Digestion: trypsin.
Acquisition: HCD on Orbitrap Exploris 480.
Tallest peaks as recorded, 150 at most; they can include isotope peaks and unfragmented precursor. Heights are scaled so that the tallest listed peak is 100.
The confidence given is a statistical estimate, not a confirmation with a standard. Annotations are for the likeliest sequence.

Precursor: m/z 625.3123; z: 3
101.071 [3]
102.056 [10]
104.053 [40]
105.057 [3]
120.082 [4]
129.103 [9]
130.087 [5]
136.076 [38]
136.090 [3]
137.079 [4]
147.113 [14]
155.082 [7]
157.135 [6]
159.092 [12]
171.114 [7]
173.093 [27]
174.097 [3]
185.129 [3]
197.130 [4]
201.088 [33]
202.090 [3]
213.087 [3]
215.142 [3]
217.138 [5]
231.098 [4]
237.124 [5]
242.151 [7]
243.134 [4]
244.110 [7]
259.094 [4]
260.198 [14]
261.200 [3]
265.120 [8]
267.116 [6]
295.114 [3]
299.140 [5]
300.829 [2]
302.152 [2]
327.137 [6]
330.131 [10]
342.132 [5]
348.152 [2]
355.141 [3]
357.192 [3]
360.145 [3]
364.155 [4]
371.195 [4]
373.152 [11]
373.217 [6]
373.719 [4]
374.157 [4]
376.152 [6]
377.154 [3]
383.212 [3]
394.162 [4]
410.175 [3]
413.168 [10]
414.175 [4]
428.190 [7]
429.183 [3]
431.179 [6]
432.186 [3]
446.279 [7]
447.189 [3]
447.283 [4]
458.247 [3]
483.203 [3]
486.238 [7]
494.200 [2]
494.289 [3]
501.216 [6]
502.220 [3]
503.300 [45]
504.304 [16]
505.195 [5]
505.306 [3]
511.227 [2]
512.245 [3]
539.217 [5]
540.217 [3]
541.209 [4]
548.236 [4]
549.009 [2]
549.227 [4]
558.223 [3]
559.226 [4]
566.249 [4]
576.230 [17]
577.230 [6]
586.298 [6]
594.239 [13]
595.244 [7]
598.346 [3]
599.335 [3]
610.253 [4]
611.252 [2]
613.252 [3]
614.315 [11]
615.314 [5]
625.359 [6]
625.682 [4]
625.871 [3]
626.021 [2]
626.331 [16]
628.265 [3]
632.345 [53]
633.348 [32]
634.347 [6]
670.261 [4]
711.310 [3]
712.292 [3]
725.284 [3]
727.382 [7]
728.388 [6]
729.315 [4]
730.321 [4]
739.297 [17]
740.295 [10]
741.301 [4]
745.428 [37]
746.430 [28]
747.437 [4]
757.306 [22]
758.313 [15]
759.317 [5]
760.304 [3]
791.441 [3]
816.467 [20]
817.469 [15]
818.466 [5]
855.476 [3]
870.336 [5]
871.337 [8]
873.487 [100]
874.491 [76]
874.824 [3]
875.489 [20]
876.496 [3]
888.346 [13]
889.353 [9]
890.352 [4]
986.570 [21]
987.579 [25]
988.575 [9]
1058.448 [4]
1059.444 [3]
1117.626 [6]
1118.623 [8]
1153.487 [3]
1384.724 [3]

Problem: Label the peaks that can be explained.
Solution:
- imm(E), 102.056
- imm(M), 104.053
- imm(M) 13C, 105.057
- y1-H2O, 129.103
- y1-NH3, 130.087
- imm(Y), 136.076
- imm(Y) 13C, 137.079
- y1, 147.113
- int. AI-CO, 157.135
- imm(W), 159.092
- int. LG, 171.114
- a2, 173.093
- a2 13C, 174.097
- int. AI, 185.129
- b2, 201.088
- b2 13C, 202.090
- int. ET-H2O, 213.087
- int. IE-CO, 215.142
- int. ET, 231.098
- int. TY-CO, 237.124
- int. LGA, 242.151
- int. IE, 243.134
- int. GW, 244.110
- int. EE, 259.094
- y2, 260.198
- y2 13C, 261.200
- int. TY, 265.120
- int. YM-CO, 267.116
- int. YM, 295.114
- int. YY-CO, 299.140
- int. YY, 327.137
- b3, 330.131
- int. EET-H2O, 342.132
- int. EGW-H2O, 355.141
- int. GWL, 357.192
- int. EET, 360.145
- int. GAIE, 371.195
- int. EGW, 373.152
- y6 2+, 373.217
- y6 2+ 13C, 373.719
- int. EGW 13C, 374.157
- int. ETY-H2O, 376.152
- int. ETY-H2O 13C, 377.154
- int. ETY, 394.162
- b4-H2O, 413.168
- b4-H2O 13C, 414.175
- b4, 431.179
- b4 13C, 432.186
- y3, 446.279
- y3 13C, 447.283
- int. IEGW, 486.238
- y4, 503.300
- y4 13C, 504.304
- y4 13C2, 505.306
- int. TYYM, 559.226
- a5, 566.249
- b5-H2O, 576.230
- b5-H2O 13C, 577.230
- b5, 594.239
- b5 13C, 595.244
- y5, 632.345
- y5 13C, 633.348
- y5 13C2, 634.347
- a6, 729.315
- b6-H2O, 739.297
- b6-H2O 13C, 740.295
- b6-H2O 13C2, 741.301
- y6, 745.428
- y6 13C, 746.430
- y6 13C2, 747.437
- b6, 757.306
- b6 13C, 758.313
- b6 13C2, 759.317
- y7, 816.467
- y7 13C, 817.469
- y7 13C2, 818.466
- y8-H2O, 855.476
- b7-H2O, 870.336
- y8, 873.487
- y8 13C, 874.491
- y8 13C2, 875.489
- y8 13C3, 876.496
- b7, 888.346
- b7 13C, 889.353
- b7 13C2, 890.352
- y9, 986.570
- y9 13C, 987.579
- y9 13C2, 988.575
- b9, 1058.448
- b9 13C, 1059.444

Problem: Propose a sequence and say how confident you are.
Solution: AEETYYMLGAIEGWLK
How sure: 0.99
Not ruled out: n/a

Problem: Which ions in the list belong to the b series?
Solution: b2, b3, b4, b5, b6, b7 and b9.

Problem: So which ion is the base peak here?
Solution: The ion y8 gives the peak at m/z 873.487; it corresponds to the last 8 residues (GAIEGWLK), charge 1+.